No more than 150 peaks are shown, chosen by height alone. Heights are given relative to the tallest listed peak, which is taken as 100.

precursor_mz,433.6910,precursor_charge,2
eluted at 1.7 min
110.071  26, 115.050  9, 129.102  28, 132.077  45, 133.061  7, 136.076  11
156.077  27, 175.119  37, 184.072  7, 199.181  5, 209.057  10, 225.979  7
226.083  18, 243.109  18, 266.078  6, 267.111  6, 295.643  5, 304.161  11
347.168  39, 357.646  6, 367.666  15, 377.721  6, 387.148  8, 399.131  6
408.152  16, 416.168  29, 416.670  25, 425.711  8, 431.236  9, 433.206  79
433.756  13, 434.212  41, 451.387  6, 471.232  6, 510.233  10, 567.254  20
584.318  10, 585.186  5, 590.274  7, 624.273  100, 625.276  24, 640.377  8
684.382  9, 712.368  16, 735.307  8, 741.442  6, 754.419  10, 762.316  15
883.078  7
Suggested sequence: NQGGYGDR
Chance of being right: 99%
Calculated monoisotopic mass: 865.3678 Da
Backbone bonds with an ion: 5 of 7
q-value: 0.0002
Neutral mass: 865.367 Da
Order taken from the database: N1-Q2, G6-D7
Fragment annotation:
115.050 → GG internal
136.076 → Imm-Y
175.119 → y1
226.083 → b2-NH3
243.109 → b2
347.168 → y3
367.666 → y7-H2O++
510.233 → y4
567.254 → y5
624.273 → y6
625.276 → y6 M+1
735.307 → y7-NH3

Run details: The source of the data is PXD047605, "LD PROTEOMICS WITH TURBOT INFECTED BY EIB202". Organism(s): Scophthalmus maximus. Digestion was done with trypsin. Mass spectrometer: Q Exactive HF. Fragmentation method: HCD.